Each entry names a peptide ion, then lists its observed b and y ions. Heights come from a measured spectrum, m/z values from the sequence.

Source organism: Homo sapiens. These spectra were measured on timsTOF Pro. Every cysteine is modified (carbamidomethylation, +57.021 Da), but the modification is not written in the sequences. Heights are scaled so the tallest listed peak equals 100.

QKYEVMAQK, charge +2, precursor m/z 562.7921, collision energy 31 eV
257.161;4.7% [b2]
275.171;13.8% [y2]
346.208;19.5% [y3]
420.224;10.0% [b3]
477.249;31.3% [y4]
549.267;4.5% [b4]
576.317;36.5% [y5]
648.335;2.8% [b5]
705.360;67.0% [y6]
779.376;5.4% [b6]
850.413;5.9% [b7]
868.423;100.0% [y7]
978.471;5.0% [b8]
996.518;25.2% [y8]

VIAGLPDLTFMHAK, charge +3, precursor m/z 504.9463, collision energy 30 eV
218.150;48.1% [y2]
355.209;32.5% [y3]
486.249;61.3% [y4]
530.268;65.4% [y9²⁺]
633.318;24.3% [y5]
734.365;100.0% [y6]
962.476;21.8% [y8]
1059.529;23.0% [y9]

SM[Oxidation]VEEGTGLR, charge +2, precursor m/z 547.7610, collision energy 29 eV
235.075;27.8% [b2]
334.143;50.2% [b3]
463.186;30.2% [b4]
503.294;100.0% [y5]
632.336;47.1% [y6]
649.250;12.2% [b6]
750.297;35.7% [b7]
761.379;50.2% [y7]
860.447;51.0% [y8]

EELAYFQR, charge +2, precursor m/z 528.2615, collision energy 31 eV
303.178;8.3% [y2]
372.177;34.4% [b3]
443.214;46.5% [b4]
450.246;3.9% [y3]
613.309;39.6% [y4]
684.346;77.8% [y5]
797.430;100.0% [y6]

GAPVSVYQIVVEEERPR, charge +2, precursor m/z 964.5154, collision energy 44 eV
674.351;87.2% [b7]
686.358;100.0% [y5]
802.409;96.5% [b8]
1417.743;11.6% [y11]
1603.844;23.3% [y13]

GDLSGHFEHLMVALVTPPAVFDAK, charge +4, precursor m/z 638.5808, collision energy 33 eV
333.177;42.3% [y3]
374.205;50.0% [y7²⁺]
422.732;100.0% [y8²⁺]
480.245;43.6% [y4]
490.715;42.9% [b9²⁺]
547.257;57.7% [b10²⁺]
579.314;66.0% [y5]
612.777;51.3% [b11²⁺]
650.351;48.7% [y6]
662.311;85.9% [b12²⁺]
697.830;63.5% [b13²⁺]
747.404;44.9% [y7]
843.363;48.1% [b8]
844.456;30.8% [y8]
945.504;39.7% [y9]
1093.506;43.6% [b10]

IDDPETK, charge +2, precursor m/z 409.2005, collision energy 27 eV
248.160;38.5% [y2]
377.203;65.1% [y3]
474.256;100.0% [y4]
589.283;31.7% [y5]
704.310;20.6% [y6]